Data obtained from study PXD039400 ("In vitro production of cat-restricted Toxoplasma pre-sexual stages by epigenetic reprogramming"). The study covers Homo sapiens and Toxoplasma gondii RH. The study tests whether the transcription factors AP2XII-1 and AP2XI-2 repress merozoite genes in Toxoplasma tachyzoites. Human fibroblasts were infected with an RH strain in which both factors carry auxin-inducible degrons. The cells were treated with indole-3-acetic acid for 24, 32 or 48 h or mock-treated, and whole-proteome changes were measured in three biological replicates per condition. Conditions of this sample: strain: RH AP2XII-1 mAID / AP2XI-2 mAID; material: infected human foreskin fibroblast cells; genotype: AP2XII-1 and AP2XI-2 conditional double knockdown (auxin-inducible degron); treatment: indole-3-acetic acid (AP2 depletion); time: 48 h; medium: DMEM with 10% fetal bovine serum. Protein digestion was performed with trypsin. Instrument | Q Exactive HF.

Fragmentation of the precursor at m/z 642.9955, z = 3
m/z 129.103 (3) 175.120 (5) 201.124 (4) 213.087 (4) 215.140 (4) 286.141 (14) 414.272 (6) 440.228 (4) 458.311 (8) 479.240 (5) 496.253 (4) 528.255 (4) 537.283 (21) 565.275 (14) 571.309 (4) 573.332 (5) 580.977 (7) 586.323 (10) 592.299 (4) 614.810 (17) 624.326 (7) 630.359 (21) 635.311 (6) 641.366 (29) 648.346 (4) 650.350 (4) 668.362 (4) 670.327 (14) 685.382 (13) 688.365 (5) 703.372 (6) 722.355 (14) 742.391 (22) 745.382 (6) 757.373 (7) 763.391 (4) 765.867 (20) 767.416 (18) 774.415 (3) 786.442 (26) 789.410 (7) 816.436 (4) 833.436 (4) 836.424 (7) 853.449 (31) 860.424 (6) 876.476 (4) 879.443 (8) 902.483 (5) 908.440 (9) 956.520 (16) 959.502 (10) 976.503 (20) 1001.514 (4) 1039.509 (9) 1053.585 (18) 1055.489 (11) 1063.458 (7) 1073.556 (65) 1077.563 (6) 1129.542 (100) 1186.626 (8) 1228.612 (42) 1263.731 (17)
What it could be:
- DAPDVDKLPPHVFYASR, probability 90%
Molecular formula: C88H131N23O26
Theoretical neutral mass: 1925.9636 Da
Precursor error: +0.6 ppm
Cleavages seen: 7 of 16
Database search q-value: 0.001
Source protein: Myosin-D (Q9XYF6)
Precursor neutral mass: 1925.965 Da
Order not fixed by the main ion series: D1-A2, P3-L8, V12-F13, Y14-S16
Labelled peaks: y9+ 1073.556, y6+ 742.391, y9++ 537.283, y8+ 976.503, y7+ 879.443, b8-H2O+ 836.424, y15+++ 580.977, y1+ 175.120, internal PDVDKL 668.362, y7++ 440.228, y4+ 496.253